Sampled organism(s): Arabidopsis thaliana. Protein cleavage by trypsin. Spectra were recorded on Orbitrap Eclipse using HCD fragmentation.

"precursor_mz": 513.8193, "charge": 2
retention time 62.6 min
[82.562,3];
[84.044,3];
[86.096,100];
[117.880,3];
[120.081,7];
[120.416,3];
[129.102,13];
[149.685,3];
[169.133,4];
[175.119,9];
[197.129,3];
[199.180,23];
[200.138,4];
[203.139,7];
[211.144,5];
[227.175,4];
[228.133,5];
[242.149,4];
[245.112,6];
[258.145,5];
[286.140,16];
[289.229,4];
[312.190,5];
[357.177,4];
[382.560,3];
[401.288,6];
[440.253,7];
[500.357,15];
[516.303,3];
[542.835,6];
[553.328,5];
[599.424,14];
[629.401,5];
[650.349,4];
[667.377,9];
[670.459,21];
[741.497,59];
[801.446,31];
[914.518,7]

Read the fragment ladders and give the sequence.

Precursor record: m/z 513.8193 | charge 2+ | neutral mass 1025.624 Da.

With water plus a proton (19.018) as the starting point, the y ladder from the C-terminus reads:
y1 175.119: +156.101 = R
y3 401.288: +226.169 = possibly L/I + L/I
y4 500.357: +99.069 = V
y5 599.424: +99.067 = V
y6 670.459: +71.035 = A
y7 741.497: +71.038 = A
The whole peptide (MH+) lies 285.13 above the last y ion, matching a gap, perhaps E + R, or V + W

b ladder as read from the N-terminus, with a proton (1.007) as the base:
b(n) 286.140: +285.133 = a gap, perhaps E + R, or V + W
b(n) 357.177: +71.037 = A

Result: [gap 285.133]AAVV[gap 226.169]R, incomplete where a mass is shown.

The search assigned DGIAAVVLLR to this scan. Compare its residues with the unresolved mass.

285.133: DGI, 285.132 by calculation
226.169: LL, 226.168 by calculation
Peptide mass: 1025.623 Da (calculated).

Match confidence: 0.99
Fragment annotation: 175.12: y1 +R, 401.29: y3 +LL, 500.36: y4 +V, 599.42: y5 +V, 670.46: y6 +A, 741.50: y7 +A, 286.14: b3 +DGI, 357.18: b4 +A, 258.15: a3, 199.18: internal LL-CO, 227.18: internal LL, 242.15: internal GIA, 86.10: immonium L/I